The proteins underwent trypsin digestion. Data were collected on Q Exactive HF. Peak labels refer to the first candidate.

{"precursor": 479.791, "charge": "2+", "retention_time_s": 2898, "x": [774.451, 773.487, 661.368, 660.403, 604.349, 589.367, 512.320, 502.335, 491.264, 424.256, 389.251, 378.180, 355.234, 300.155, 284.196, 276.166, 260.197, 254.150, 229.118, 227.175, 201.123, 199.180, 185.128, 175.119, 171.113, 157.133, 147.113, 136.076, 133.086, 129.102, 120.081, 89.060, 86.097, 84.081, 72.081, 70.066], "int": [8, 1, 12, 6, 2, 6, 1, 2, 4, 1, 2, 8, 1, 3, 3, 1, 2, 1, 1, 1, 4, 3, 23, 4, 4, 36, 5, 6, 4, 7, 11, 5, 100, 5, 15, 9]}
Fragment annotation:
147.113	y1
378.180	y3
491.264	y4
604.349	y5
661.368	y6
774.451	y7
185.128	b2
355.234	b4
129.102	y1-H2O
201.123	y2-NH3
157.133	a2
171.113	internal LG
199.180	internal LL-CO
227.175	internal LL
284.196	internal LLG
84.081	imm(K-NH3)
86.097	imm(L/I)
Putative peptide: ALLGLIC[Carbamidomethyl]AK
Confidence: very strong, 99%
Alternative assignments: -
Modifications: carbamidomethylation on C7 | Share of listed intensity explained: 74% | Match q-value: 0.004